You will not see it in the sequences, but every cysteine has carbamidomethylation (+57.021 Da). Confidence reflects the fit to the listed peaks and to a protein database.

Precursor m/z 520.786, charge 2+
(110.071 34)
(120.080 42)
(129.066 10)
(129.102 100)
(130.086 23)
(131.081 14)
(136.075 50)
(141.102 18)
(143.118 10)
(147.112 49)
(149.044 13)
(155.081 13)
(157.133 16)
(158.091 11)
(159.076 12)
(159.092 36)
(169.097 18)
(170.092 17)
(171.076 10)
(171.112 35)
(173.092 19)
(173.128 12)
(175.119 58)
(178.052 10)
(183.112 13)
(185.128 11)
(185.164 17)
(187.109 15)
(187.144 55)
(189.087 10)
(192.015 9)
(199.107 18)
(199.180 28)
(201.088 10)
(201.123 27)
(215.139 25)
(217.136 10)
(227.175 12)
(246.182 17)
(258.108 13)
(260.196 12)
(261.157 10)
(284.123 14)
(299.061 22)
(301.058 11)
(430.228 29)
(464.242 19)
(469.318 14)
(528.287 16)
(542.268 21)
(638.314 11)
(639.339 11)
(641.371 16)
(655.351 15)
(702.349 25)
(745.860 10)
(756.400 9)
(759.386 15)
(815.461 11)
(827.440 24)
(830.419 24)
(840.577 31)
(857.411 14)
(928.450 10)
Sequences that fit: {"LPADLTPADK": 0.90}
PTMs: none
Formula: C46H77N11O16
Theoretical neutral mass: 1039.5550 Da
Intensity explained: 20%
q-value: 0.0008
Measured neutral mass: 1039.557 Da
Peak assignments: 129.102: y1-H2O, 130.086: y1-NH3, 147.112: y1, 430.228: y4, 464.242: y9^2+, 759.386: y7, 830.419: y8

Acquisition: Experimental condition: organism: human gut metagenome; material: feces (ex vivo cultured gut microbiota). Proteins were subjected to digestion with trypsin. Fragmentation was carried out by HCD, with Orbitrap Exploris 480 as the instrument.